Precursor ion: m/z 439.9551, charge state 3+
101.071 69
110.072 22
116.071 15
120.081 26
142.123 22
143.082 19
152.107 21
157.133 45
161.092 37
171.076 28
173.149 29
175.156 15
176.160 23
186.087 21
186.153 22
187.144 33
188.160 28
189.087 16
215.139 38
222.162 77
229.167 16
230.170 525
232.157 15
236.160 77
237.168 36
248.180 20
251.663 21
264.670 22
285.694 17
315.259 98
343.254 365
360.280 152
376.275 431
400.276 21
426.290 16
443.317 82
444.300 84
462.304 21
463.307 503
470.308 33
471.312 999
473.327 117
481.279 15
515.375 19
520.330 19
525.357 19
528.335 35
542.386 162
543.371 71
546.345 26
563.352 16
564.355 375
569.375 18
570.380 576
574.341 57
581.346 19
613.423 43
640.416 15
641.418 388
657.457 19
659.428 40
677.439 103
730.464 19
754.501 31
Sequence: (tmt)-LQVALTSK(tmt), 0.99
Modifications: a TMT 6/10/11-plex tag on the N-terminus and a TMT 6/10/11-plex tag on K8
Elemental formula: C54[13C]8H110N12[15N]2O16
Theoretical neutral mass: 1316.8433 Da
Matched intensity: 79%
Precursor neutral mass: 1316.843 Da
Peptide ends: one end was not made by the enzyme
Order not fixed by the main ion series: none
Fragment assignments:
immonium Q	101.07
int. TS-28	161.09
int. TS-18	171.08
int. LT-28	187.14
int. TS	189.09
int. LT	215.14
whole tag	230.17
y2^2	232.16
a1	315.26
b1	343.25
y1	376.28
a2	443.32
y2	463.31
b2	471.31
a3	542.39
y3-18	546.35
y3	564.36
b3	570.38
a4	613.42
b4	641.42
y4-18	659.43
y4	677.44
y5-18	730.46
b5	754.50

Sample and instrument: Species: Homo sapiens. Experimental condition: run type: fraction series; material: corneal stroma tissue (surgical lenticule); clinical group: myopia; tmt channels: low myopia (3 pools) and high myopia (3 pools); fraction: fraction 14. Enzymatic digestion was performed using trypsin. MS2 spectra: HCD, acquired on Q Exactive.